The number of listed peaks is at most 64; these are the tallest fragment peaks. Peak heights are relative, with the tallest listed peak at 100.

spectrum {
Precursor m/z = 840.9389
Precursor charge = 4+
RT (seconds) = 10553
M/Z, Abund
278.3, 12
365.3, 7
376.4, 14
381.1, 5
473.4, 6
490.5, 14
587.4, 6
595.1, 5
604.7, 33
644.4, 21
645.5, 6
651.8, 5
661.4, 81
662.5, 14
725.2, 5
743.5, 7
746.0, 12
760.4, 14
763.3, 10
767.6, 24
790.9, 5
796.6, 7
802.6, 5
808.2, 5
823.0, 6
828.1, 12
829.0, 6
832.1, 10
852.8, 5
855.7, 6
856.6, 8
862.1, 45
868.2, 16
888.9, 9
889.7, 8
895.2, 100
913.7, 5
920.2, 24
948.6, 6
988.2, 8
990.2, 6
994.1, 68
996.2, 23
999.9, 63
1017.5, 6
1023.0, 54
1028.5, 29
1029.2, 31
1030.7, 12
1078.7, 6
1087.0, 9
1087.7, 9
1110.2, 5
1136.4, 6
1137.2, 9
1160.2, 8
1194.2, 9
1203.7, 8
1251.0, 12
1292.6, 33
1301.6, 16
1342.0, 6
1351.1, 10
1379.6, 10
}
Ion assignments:
376.4	y1 +K[+229.1629]
490.5	y2 +N
604.7	y3 +N
661.4	y4 +G
760.4	y5 +V
381.1	y5++
595.1	y9++
999.9	y22+++
278.3	b2 +NY
365.3	b3 +S
1030.7	b15++
1087.0	b16++ +I
1194.2	b18++ +VD
1251.0	b19++ +L
1301.6	b20++ +T
1351.1	b21++ +V
1379.6	b22++ +G
473.4	y2-NH3
587.4	y3-NH3
644.4	y4-NH3
1342.0	b21-H2O++
1203.7	a10
645.5	y4-NH3 iso1
662.5	y4 iso1
Best hit: NYSPYYNTIDDLK[+229.1629]DQIVDLTVGNNK[+229.1629]
Conf.: 99%
Precursor error: -0.8 ppm | Explained intensity: 38% | Bonds covered: 11 of 24 | Organism: Homo sapiens | Residues the ladder does not order: N1-Y2, P4-Q15, V17-D18

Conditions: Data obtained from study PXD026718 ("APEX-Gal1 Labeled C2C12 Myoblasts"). The origin of the sample is Mus musculus. Conditions of this sample: strain: C2C12; material: myoblast cells; treatment: APEX-galectin-1 proximity labeling; extract: streptavidin enrichment of biotinylated proteins. The protease here was trypsin. The peptide ions were fragmented by CID; the mass spectrometer was Orbitrap Fusion. Fragment masses are of low resolution, good to about 0.5 m/z.